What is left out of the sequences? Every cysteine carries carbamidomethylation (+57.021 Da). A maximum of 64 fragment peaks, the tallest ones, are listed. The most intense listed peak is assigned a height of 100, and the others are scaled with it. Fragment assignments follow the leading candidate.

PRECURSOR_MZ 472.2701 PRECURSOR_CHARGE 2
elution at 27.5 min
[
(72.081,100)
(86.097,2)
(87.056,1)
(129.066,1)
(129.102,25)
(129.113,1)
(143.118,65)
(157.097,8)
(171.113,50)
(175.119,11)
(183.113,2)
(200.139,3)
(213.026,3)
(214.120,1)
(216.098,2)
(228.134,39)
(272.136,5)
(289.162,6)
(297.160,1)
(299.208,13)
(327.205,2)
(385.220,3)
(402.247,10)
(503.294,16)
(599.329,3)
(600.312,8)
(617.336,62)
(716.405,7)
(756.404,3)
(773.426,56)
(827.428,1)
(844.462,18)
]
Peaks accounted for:
* 175.119 = y(1) +R
* 289.162 = y(2) +N
* 402.247 = y(3) +L
* 503.294 = y(4) +T
* 617.336 = y(5) +N
* 716.405 = y(6) +V
* 773.426 = y(7) +G
* 844.462 = y(8) +A
* 171.113 = b(2) +VA
* 228.134 = b(3) +G
* 327.205 = b(4) +V
* 272.136 = y(2)-NH3
* 385.220 = y(3)-NH3
* 599.329 = y(5)-H2O
* 600.312 = y(5)-NH3
* 756.404 = y(7)-NH3
* 143.118 = a(2)
* 200.139 = a(3)
* 299.208 = a(4)
* 129.066 = int. AG
* 129.102 = int. GV-CO
* 157.097 = int. GV
* 214.120 = int. VN
* 216.098 = int. NT
* 72.081 = imm. V
* 86.097 = imm. L/I
* 87.056 = imm. N
* 129.113 = imm. R
Candidates, best first:
1) VAGVNTLNR | 99%
Calculated monoisotopic mass: 942.5247 Da; Source protein: 50S ribosomal protein L23 (rplW, A0ACD4B480); Location: 63-71; Observed mass: 942.526 Da; Residues the ladder does not order: none

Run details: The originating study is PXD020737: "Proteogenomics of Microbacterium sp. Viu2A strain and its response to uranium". Taxon: Microbacterium sp. The proteins were cleaved with trypsin. Recorded on Q Exactive HF.